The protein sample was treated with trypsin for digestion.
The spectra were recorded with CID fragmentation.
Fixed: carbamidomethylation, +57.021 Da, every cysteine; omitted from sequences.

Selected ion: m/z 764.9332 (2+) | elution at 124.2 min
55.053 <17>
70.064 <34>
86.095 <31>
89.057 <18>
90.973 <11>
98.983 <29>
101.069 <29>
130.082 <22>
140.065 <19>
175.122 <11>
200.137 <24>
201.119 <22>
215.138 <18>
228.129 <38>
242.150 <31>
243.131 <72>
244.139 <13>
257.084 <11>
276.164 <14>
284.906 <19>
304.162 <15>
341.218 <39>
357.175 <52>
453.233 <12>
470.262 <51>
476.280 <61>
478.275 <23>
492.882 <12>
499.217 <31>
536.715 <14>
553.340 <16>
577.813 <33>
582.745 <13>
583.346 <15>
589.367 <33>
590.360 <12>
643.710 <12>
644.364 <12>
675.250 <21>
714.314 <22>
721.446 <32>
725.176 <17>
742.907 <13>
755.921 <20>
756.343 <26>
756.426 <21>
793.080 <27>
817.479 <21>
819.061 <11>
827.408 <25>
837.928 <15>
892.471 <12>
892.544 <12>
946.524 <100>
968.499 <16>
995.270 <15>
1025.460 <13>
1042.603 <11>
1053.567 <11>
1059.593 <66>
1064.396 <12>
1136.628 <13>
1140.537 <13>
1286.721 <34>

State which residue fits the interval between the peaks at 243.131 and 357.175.
The gap amounts to 114.044; the matching residue is asparagine (N) at residue mass 114.043.

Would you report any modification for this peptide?
The answer is no.

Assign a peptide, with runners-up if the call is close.
  IENLIEDLLTLSR, 0.99

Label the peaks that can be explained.
mz,ion
86.095,Imm-L/I
175.122,y1
215.138,a2
243.131,b2
244.139,y2-18
341.218,int(NLI)
357.175,b3
453.233,b4-17
470.262,b4
476.280,y4
583.346,b5
589.367,y5
755.921,p-18^2
756.426,p-17^2
817.479,y7
827.408,b7
946.524,y8
1053.567,b9
1059.593,y9
1136.628,b10-18
1286.721,y11

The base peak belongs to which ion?
The m/z 946.524 peak is y8, meaning the last 8 residues (EDLLTLSR), charge 1+.

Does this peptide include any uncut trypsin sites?
There are none.